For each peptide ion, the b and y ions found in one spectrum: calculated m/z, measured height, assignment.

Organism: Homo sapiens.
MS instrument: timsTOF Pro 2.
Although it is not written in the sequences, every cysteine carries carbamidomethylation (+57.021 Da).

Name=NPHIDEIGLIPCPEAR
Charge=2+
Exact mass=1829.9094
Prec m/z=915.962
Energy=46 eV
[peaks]
462.25 [100] [b4+]
632.28 [72] [y5+]
729.33 [58] [y6+]
819.40 [34] [b7+]
1012.52 [42] [y9+]
1102.59 [39] [b10+]
1369.68 [46] [y12+]

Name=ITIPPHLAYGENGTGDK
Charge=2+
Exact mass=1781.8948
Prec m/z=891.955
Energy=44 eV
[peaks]
425.28 [93] [b4+]
477.23 [79] [y5+]
591.27 [71] [y6+]
720.32 [100] [y7+]
772.47 [86] [b7+]
1124.52 [49] [y11+]

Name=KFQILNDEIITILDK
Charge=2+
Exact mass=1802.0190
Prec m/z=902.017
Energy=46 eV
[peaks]
276.17 [40] [b2+]
375.22 [76] [y3+]
404.23 [100] [b3+]
488.31 [64] [y4+]
589.36 [45] [y5+]
630.40 [75] [b5+]
702.44 [48] [y6+]
744.44 [39] [b6+]
815.52 [32] [y7+]
859.47 [42] [b7+]
944.57 [77] [y8+]
988.51 [73] [b8+]
1101.59 [38] [b9+]
1173.64 [57] [y10+]
1286.72 [21] [y11+]
1315.73 [58] [b11+]
1674.93 [20] [y14+]

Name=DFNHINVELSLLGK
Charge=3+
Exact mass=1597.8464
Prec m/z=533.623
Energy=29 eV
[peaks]
317.22 [31] [y3+]
371.17 [40] [b6++]
420.70 [78] [b7++]
430.30 [72] [y4+]
485.22 [30] [b8++]
514.20 [27] [b4+]
517.33 [96] [y5+]
627.29 [36] [b5+]
630.42 [59] [y6+]
668.88 [16] [y12++]
741.33 [100] [b6+]
742.42 [32] [y13++]
759.46 [90] [y7+]
840.40 [44] [b7+]
858.53 [25] [y8+]
969.44 [57] [b8+]
972.57 [19] [y9+]
1082.53 [6] [b9+]
1085.66 [13] [y10+]

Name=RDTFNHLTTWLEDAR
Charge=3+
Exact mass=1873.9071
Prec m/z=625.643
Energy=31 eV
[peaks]
246.16 [15] [y2+]
272.14 [24] [b2+]
361.18 [24] [y3+]
386.18 [28] [b6++]
395.20 [20] [y6++]
442.72 [17] [b7++]
445.72 [23] [y7++]
490.23 [19] [y4+]
493.25 [59] [b8++]
520.25 [15] [b4+]
543.77 [17] [b9++]
552.79 [31] [y9++]
603.31 [12] [y5+]
621.32 [32] [y10++]
634.29 [100] [b5+]
771.35 [45] [b6+]
789.39 [34] [y6+]
802.40 [24] [y13++]
815.39 [28] [b13++]
884.44 [23] [b7+]
890.44 [46] [y7+]
985.48 [8] [b8+]
991.48 [55] [y8+]
1086.53 [12] [b9+]
1104.57 [19] [y9+]

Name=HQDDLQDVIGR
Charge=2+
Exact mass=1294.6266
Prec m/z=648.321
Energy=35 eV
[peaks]
266.12 [20] [b2+]
345.22 [43] [y3+]
381.15 [56] [b3+]
444.29 [74] [y4+]
496.18 [21] [b4+]
559.32 [47] [y5+]
609.26 [33] [b5+]
687.38 [30] [y6+]
737.32 [25] [b6+]
800.46 [67] [y7+]
852.35 [41] [b7+]
915.49 [45] [y8+]
951.42 [8] [b8+]
1030.52 [100] [y9+]
1121.52 [24] [b10+]
1158.57 [24] [y10+]

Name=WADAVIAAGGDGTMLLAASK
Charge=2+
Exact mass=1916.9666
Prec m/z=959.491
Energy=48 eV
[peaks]
234.14 [100] [y2+]
373.15 [60] [b3+]
444.19 [73] [b4+]
489.30 [48] [y5+]
1063.55 [29] [y11+]
1120.57 [24] [y12+]
1262.64 [49] [y14+]
1375.72 [38] [y15+]

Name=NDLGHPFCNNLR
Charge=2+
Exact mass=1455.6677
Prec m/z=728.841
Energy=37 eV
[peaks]
400.18 [31] [b4+]
516.29 [78] [y4+]
537.24 [68] [b5+]
676.32 [70] [y5+]
823.39 [57] [y6+]
920.44 [100] [y7+]
1057.50 [54] [y8+]
1114.52 [42] [y9+]

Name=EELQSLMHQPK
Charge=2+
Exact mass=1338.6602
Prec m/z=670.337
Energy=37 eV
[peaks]
244.17 [92] [y2+]
259.09 [60] [b2+]
509.28 [100] [y4+]
640.32 [38] [y5+]
753.41 [42] [y6+]
840.44 [40] [y7+]
968.50 [59] [y8+]
1081.58 [34] [y9+]

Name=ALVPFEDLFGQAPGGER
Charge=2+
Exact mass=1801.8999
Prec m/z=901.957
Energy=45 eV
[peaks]
284.20 [35] [b3+]
515.26 [100] [y5+]
528.32 [31] [b5+]
586.29 [49] [y6+]
714.35 [26] [y7+]
771.37 [74] [y8+]
772.39 [12] [b7+]
918.44 [59] [y9+]
1031.53 [41] [y10+]
1032.54 [26] [b9+]
1089.56 [44] [b10+]
1146.55 [24] [y11+]
1217.62 [24] [b11+]
1275.60 [37] [y12+]
1519.72 [12] [y14+]

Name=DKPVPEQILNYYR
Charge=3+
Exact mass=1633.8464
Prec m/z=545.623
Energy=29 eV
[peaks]
308.15 [31] [y4++]
440.25 [33] [b4+]
501.25 [93] [y3+]
598.31 [41] [y9++]
615.29 [41] [y4+]
666.35 [21] [b6+]
728.37 [96] [y5+]
794.40 [39] [b7+]
841.46 [69] [y6+]
969.52 [100] [y7+]
1098.56 [36] [y8+]
1195.61 [27] [y9+]

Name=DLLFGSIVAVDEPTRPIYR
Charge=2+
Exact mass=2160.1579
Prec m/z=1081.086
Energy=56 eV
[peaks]
342.20 [64] [b3+]
845.48 [50] [b8+]
916.51 [100] [b9+]
1031.56 [76] [y8+]
1245.66 [49] [y10+]